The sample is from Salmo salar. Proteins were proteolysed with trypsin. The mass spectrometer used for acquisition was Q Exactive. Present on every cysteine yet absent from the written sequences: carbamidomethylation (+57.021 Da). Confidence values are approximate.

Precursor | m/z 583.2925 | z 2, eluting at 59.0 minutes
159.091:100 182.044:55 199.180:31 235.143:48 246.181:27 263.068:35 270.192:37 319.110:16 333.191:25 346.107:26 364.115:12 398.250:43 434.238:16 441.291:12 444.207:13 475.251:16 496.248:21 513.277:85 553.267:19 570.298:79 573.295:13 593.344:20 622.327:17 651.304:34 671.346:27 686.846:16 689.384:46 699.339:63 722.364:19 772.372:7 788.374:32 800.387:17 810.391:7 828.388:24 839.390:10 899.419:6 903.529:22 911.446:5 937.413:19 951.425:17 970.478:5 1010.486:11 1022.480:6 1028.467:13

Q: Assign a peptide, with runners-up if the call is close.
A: DM[Oxidation]TITLNDVK
Certainty: 0.99

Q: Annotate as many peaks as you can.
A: 246.181 (y2) | 263.068 (b2) | 346.107 (b3-H2O) | 364.115 (b3) | 475.251 (y4) | 689.384 (y6) | 903.529 (y8)